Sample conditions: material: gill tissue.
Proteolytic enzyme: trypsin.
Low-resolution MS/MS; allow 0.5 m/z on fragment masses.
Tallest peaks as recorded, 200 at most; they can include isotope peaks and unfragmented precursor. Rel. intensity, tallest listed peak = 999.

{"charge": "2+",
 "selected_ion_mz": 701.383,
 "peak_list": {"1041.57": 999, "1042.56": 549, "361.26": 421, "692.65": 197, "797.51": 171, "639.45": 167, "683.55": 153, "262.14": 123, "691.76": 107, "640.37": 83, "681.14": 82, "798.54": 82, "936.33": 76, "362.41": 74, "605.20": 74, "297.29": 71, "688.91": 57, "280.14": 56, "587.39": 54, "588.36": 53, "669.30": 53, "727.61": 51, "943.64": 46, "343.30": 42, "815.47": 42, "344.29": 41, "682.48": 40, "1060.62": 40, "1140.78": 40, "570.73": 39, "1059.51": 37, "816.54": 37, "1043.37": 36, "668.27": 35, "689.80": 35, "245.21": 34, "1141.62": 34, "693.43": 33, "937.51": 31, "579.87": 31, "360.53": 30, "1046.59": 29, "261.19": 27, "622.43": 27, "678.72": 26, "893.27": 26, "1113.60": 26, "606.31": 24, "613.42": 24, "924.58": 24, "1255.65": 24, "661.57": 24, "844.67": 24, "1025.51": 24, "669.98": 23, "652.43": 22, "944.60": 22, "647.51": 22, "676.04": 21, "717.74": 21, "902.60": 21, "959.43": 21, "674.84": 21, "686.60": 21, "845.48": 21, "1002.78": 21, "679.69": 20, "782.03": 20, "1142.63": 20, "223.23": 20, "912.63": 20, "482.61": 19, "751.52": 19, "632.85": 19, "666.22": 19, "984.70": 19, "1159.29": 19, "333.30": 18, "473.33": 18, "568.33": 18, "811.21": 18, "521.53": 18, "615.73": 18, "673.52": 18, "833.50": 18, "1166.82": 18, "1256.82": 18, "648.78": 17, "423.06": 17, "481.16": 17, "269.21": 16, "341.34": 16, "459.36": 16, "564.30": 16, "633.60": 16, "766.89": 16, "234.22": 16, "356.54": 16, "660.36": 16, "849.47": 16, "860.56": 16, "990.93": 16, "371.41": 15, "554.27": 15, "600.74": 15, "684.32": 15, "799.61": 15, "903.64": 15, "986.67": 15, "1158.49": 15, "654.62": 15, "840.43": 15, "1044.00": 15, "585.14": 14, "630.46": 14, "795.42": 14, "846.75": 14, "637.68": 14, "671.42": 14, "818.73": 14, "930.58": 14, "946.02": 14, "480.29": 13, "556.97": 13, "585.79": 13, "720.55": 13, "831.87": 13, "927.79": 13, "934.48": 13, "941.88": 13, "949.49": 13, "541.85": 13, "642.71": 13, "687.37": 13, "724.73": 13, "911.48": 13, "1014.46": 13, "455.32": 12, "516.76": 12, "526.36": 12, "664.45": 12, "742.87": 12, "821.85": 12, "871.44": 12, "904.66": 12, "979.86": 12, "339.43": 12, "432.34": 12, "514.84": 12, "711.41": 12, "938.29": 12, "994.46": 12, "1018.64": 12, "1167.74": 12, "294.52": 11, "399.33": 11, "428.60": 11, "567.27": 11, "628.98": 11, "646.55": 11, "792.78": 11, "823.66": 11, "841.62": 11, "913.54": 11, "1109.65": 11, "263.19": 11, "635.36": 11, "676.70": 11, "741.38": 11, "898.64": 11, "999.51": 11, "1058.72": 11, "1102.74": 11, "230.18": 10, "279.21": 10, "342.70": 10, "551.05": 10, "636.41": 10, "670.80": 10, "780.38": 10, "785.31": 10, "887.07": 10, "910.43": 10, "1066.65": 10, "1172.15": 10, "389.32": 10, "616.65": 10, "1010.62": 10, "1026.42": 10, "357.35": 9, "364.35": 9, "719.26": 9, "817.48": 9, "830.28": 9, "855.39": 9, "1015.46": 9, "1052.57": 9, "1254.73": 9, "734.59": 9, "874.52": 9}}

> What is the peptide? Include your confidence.
M(+15.99)NVPFPIQVVNK
Conf.: very strong

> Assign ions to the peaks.
b2-NH3 245.21; y2 261.19; b2 262.14; b3 361.26; b3 iso1 362.41; y6-H2O 682.48; y6-NH3 683.55; prec-H2O++ 692.65; y7 797.51; y7 iso1 798.54; b7 815.47; b8 943.64; b9-NH3 1025.51; b9-NH3 iso1 1026.42; y9 1041.57; a10 1113.60; y10 1140.78; b11 1255.65; b11 iso1 1256.82

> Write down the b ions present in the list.
b2, b3, b7, b8 and b11.

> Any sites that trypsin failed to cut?
No.

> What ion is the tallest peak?
Ion: y9. m/z: 1041.57. Corresponds to the last 9 residues (PFPIQVVNK), charge 1+.

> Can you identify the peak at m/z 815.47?
m/z 815.47 is assigned as b7, that is, the first 7 residues (MNVPFPI), charge 1+.